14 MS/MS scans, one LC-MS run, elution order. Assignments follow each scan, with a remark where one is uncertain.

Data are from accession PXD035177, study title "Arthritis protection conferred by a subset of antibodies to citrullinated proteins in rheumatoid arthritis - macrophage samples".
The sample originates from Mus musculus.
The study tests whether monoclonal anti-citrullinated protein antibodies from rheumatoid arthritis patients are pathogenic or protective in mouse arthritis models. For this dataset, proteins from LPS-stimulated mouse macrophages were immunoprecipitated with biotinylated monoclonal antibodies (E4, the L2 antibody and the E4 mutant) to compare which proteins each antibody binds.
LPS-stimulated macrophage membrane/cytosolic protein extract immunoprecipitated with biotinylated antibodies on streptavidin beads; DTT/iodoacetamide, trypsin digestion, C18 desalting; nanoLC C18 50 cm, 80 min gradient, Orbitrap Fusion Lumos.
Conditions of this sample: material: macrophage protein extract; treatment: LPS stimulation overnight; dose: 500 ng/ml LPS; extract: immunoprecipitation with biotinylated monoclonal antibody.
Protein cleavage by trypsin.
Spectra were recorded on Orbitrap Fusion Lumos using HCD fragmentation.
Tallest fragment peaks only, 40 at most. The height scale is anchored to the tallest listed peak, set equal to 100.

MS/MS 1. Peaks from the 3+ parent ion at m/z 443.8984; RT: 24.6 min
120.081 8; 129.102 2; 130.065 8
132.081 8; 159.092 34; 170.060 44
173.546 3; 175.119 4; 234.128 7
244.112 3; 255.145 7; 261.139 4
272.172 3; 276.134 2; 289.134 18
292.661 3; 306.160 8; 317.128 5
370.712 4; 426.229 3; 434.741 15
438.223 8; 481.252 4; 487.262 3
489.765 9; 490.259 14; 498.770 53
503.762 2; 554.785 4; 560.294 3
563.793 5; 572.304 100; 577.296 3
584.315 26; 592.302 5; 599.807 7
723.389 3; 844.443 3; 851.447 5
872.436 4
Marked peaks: no assignments
Best candidate: unidentified

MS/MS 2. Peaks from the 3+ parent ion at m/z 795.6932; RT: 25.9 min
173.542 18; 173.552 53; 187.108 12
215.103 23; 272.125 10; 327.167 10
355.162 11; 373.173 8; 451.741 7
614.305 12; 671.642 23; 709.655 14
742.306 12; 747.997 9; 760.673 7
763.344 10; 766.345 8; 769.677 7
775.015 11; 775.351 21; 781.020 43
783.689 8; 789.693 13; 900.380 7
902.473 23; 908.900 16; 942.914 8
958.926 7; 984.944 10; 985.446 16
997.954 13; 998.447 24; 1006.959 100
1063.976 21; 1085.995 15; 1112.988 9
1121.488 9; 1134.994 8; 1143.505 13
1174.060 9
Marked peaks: 187.108 is a2, 215.103 is b2, 272.125 is b3, 327.167 is internal-TQP, 355.162 is b4-H2O, 373.173 is b4, 451.741 is y8^2, 789.693 is precursor-H2O^3, 900.380 is y16-NH3^2, 902.473 is y8, 908.900 is y16^2, 997.954 is y18-H2O^2, 998.447 is y18-NH3^2, 1006.959 is y18^2, 1085.995 is y20^2, 1134.994 is y21-NH3^2, 1143.505 is y21^2
Best candidate: VDGTPVTQGMETTQPSKQSNNK with a calcium ion in place of two protons (+37.947 Da) (unlocalised)
Confidence: about even

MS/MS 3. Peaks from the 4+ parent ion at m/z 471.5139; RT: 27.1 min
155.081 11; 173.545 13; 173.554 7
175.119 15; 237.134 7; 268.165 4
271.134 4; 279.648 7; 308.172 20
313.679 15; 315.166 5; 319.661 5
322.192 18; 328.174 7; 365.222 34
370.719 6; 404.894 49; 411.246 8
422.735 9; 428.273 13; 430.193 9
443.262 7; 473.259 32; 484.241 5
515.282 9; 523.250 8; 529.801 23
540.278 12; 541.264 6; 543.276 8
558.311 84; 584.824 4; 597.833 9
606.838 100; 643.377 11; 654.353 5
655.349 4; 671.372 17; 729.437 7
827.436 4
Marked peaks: no assignments
Best candidate: not identified

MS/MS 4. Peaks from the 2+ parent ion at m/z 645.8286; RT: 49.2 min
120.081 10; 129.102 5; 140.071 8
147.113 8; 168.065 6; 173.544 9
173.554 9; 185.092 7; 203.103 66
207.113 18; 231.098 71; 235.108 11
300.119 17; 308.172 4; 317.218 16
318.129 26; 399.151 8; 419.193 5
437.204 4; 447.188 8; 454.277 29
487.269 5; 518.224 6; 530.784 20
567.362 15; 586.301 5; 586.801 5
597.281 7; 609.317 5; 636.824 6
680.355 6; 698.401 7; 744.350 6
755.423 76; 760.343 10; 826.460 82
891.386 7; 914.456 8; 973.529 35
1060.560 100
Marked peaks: 120.081 is imm F, 129.102 is y1-H2O, 147.113 is y1, 203.103 is a2, 207.113 is internal-SF-CO, 231.098 is b2, 235.108 is internal-SF, 300.119 is b3-H2O, 308.172 is internal-IHG, 317.218 is y3, 318.129 is b3, 447.188 is b4-H2O, 454.277 is y4, 487.269 is y9^2, 518.224 is b5-H2O, 530.784 is y10^2, 567.362 is y5, 586.301 is y11-H2O^2, 586.801 is y11-H2O^2 M+1, 636.824 is precursor-H2O^2, 698.401 is y6, 755.423 is y7, 826.460 is y8, 973.529 is y9, 1060.560 is y10
Best candidate: TESFAGMIHGLK
Confidence: almost certain

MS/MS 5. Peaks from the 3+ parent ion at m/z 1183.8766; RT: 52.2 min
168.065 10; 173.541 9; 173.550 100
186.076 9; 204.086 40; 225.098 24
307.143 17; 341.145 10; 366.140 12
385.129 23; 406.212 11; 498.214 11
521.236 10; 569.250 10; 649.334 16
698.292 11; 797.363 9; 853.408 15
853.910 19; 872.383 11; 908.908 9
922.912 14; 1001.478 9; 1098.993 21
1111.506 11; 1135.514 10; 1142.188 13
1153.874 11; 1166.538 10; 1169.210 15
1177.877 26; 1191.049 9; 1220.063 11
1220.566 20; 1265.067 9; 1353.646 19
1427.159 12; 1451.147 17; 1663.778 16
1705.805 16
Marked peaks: 225.098 is b2, 307.143 is y2, 385.129 is b3, 406.212 is y3, 498.214 is b4, 521.236 is y4, 569.250 is b5, 649.334 is y5, 698.292 is b6, 797.363 is b7, 853.408 is y15^2, 853.910 is y15^2 M+1, 922.912 is b16^2, 1098.993 is y19^2, 1111.506 is y9, 1177.877 is precursor-H2O^3, 1191.049 is y21^2, 1220.063 is b22^2, 1220.566 is b22^2 M+1, 1353.646 is b12, 1451.147 is b26^2, 1705.805 is y15
Best candidate: SHC[Carbamidomethyl]IAEVEKDAIPENLPPLTADFAEDKDVC[Carbamidomethyl]K with a calcium ion in place of two protons (+37.947 Da) (unlocalised)
Confidence: about even

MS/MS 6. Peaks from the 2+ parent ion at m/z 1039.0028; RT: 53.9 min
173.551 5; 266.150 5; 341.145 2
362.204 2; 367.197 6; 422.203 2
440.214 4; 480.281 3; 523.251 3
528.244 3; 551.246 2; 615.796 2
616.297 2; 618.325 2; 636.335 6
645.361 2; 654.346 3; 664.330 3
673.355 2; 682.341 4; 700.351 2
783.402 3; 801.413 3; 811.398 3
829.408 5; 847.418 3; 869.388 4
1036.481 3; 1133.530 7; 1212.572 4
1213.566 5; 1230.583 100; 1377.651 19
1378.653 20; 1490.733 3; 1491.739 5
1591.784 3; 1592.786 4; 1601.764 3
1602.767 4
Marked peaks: 341.145 is b4-H2O, 362.204 is y3, 440.214 is b5-H2O, 615.796 is y11^2, 616.297 is y11^2 M+1, 673.355 is internal-PSVT[Formyl]LF, 682.341 is b7-H2O, 700.351 is b7, 829.408 is b8-H2O, 847.418 is b8, 1036.481 is y9, 1133.530 is y10, 1212.572 is y11-H2O, 1213.566 is y11-NH3, 1230.583 is y11, 1377.651 is y12, 1378.653 is y12 M+1, 1490.733 is y13, 1491.739 is y13 M+1, 1601.764 is y14-H2O, 1602.767 is y14-H2O M+1
Best candidate: SSPSVT[Formyl]LFPPSSEELETNK
Confidence: about even

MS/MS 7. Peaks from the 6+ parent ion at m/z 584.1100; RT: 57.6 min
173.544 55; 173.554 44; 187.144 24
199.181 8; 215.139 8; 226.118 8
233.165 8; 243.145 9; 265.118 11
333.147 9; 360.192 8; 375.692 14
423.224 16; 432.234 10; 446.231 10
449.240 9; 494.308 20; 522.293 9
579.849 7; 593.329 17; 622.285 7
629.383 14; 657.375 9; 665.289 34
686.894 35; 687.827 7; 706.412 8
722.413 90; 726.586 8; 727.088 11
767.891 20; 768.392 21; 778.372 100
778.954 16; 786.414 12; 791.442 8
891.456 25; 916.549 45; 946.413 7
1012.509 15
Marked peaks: 265.118 is b2, 360.192 is b3-H2O, 449.240 is b4, 494.308 is y4, 657.375 is y5, 786.414 is y6, 1012.509 is y8
Best candidate: YTIAFPLIC[Carbamidomethyl]AHFVHC[Carbamidomethyl]VHEMC[Carbamidomethyl]PEEYPHLK via the M+1 peak
Confidence: about even

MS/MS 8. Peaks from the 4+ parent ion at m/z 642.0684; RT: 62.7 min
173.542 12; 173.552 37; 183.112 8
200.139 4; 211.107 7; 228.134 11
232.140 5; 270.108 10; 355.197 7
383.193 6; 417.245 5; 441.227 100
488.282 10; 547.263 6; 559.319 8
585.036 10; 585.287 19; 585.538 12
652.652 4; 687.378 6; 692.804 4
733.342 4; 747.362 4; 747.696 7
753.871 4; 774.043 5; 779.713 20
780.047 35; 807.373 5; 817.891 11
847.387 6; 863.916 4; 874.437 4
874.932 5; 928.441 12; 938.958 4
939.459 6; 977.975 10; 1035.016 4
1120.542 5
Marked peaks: 200.139 is a2, 211.107 is b2-NH3, 228.134 is b2, 232.140 is y2, 270.108 is internal-PGD, 383.193 is internal-PGDI, 547.263 is y4, 585.036 is y20^4, 585.287 is y20^4 M+1, 585.538 is y20^4 M+2, 692.804 is y11^2, 733.342 is y5, 747.362 is y19^3, 747.696 is y19^3 M+1, 779.713 is y20^3, 780.047 is y20^3 M+1, 807.373 is y13^2, 847.387 is y6, 863.916 is y14^2, 928.441 is y15^2, 977.975 is y16^2, 1120.542 is y19^2
Best candidate: LNPGDIVELTKAEAEHNWWEGR via the M+1 peak
Confidence: almost certain

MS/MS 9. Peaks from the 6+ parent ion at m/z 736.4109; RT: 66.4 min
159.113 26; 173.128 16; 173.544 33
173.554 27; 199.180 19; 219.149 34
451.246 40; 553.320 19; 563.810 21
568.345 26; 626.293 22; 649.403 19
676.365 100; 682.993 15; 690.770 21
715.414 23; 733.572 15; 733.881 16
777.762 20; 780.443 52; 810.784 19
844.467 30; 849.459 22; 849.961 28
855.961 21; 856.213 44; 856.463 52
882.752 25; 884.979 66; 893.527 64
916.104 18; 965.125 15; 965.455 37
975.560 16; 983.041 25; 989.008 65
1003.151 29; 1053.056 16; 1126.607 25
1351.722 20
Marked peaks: 199.180 is a2, 451.246 is y11^3, 553.320 is y4, 563.810 is y9^2, 626.293 is internal-PWVQD, 649.403 is b6, 676.365 is y11^2, 733.881 is y12^2, 777.762 is y19^3, 780.443 is b7, 810.784 is y20^3, 844.467 is y21^3, 849.459 is b16^2, 849.961 is b16^2 M+1, 884.979 is b17^2, 893.527 is b8, 983.041 is b19-H2O^2, 989.008 is y16^2, 1053.056 is y17^2, 1126.607 is y9, 1351.722 is y11
Best candidate: LLTHLAMLVGATHNPQALTVIIKPWVQDPQGFLQQHIQR via the M+1 peak
Confidence: highly likely

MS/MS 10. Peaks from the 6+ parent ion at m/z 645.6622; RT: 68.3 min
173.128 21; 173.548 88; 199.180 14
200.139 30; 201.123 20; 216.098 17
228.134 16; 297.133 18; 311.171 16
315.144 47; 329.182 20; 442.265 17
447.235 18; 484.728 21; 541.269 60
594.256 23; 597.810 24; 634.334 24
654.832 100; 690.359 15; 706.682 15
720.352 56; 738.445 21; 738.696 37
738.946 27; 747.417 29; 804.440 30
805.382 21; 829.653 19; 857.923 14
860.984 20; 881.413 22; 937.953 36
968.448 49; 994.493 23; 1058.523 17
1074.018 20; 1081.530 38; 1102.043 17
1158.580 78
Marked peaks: 173.128 is a2, 200.139 is internal-NI-CO, 201.123 is b2, 216.098 is internal-SQ, 228.134 is internal-NI, 311.171 is b3-H2O, 329.182 is b3, 442.265 is b4, 447.235 is y3, 484.728 is y7^2, 541.269 is y8^2, 594.256 is internal-PFYAD, 597.810 is y9^2, 654.832 is y10^2, 690.359 is y5, 720.352 is y11^2, 805.382 is y6, 968.448 is y7, 1081.530 is y8, 1158.580 is b20^2
Best candidate: LSQILSDFPKLDDIHPFYADLMNILYDKDHYK via the M+1 peak
Confidence: highly likely

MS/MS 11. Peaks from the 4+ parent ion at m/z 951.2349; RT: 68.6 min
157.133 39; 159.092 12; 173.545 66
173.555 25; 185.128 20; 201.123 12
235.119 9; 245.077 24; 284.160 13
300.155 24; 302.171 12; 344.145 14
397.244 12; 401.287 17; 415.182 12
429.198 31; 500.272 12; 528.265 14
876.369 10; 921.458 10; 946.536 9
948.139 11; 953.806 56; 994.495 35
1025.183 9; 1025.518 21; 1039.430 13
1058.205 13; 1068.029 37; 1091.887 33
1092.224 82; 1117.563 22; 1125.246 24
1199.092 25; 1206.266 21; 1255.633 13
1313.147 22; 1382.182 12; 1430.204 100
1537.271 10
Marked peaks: 157.133 is a2, 159.092 is imm W, 185.128 is b2, 201.123 is internal-VT, 235.119 is internal-PH, 245.077 is internal-DE, 284.160 is internal-TVT-H2O, 300.155 is b3, 302.171 is internal-TVT, 344.145 is internal-DEV, 401.287 is y3, 429.198 is b4, 500.272 is a5, 528.265 is b5, 921.458 is y23^3, 953.806 is y24^3, 994.495 is y17^2, 1025.183 is y26^3, 1025.518 is y26^3 M+1, 1058.205 is y27^3, 1068.029 is y18^2, 1091.887 is y28^3, 1092.224 is y28^3 M+1, 1117.563 is y19^2, 1199.092 is y20^2, 1206.266 is y31^3, 1255.633 is y21^2, 1313.147 is y22^2, 1430.204 is y24^2, 1537.271 is y26^2
Best candidate: ALDEVTVTIPHDIYVFGTQENSVGDREWLDLLR via the M+1 peak
Confidence: highly likely

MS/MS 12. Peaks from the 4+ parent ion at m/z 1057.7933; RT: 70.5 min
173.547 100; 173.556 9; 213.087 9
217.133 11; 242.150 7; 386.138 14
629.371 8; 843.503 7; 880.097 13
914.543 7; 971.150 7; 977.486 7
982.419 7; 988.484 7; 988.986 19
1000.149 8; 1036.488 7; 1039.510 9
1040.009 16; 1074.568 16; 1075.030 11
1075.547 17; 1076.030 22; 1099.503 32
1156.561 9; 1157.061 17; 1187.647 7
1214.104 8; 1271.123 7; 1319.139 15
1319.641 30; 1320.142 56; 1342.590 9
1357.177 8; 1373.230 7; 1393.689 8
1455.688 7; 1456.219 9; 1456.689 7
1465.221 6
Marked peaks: 242.150 is b2, 629.371 is y5, 843.503 is y7, 914.543 is y8, 1039.510 is b9-H2O, 1074.568 is y9, 1187.647 is y10, 1357.177 is b23^2, 1455.688 is b25-H2O^2
Best candidate: LQQVLQMESHIQSTSDRIQFN[Deamidated]DLQSLLC[Carbamidomethyl]ATLQNVLR
Confidence: less likely
Also possible: LQQVLQMESHIQSTSDRIQ[Deamidated]FNDLQSLLC[Carbamidomethyl]ATLQNVLR (less likely); LQQVLQMESHIQ[Deamidated]STSDRIQFNDLQSLLC[Carbamidomethyl]ATLQNVLR (less likely); LQQVLQ[Deamidated]MESHIQSTSDRIQFNDLQSLLC[Carbamidomethyl]ATLQNVLR (less likely)
The fragments leave the site open.

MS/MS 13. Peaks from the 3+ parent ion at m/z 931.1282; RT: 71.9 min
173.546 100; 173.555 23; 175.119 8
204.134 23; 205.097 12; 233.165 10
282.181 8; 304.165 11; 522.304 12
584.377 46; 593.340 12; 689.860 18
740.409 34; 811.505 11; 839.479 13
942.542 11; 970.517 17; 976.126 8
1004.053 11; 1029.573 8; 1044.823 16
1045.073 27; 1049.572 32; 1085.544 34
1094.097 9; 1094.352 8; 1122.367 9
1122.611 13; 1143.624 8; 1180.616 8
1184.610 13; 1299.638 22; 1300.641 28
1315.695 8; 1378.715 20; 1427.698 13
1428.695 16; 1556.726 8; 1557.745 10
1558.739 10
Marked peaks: 204.134 is y2, 233.165 is a2, 584.377 is y6, 811.505 is y8, 942.542 is y9, 1029.573 is y10, 1143.624 is y11, 1315.695 is y13
Best candidate: FLGVEAAMTYGMGFATNSMNIPALVGK via the M+1 peak
Confidence: highly likely

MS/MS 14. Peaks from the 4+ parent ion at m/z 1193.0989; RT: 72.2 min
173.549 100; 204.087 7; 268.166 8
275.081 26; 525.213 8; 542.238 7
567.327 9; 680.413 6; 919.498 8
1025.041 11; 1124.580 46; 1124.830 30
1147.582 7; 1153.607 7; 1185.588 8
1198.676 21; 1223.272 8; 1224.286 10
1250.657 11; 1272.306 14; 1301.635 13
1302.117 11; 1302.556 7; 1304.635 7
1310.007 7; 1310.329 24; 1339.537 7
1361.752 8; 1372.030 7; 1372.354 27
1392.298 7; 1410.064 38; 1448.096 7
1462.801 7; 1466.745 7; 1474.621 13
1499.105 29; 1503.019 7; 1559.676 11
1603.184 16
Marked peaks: 268.166 is internal-PGI, 275.081 is b2, 525.213 is b5-NH3, 542.238 is b5, 567.327 is internal-PGILW, 680.413 is internal-PGILWI, 1025.041 is y17^2, 1153.607 is y20^2, 1185.588 is y30^3, 1198.676 is y10, 1223.272 is y31^3, 1272.306 is y32^3, 1310.007 is y33^3, 1361.752 is y11, 1372.030 is y34^3, 1372.354 is y34^3 M+1
Best candidate: NC[Carbamidomethyl]PGILWIFLDYFQTSHLQESGLPDFSLQYPKEELTQVVR via the M+1 peak
Confidence: highly likely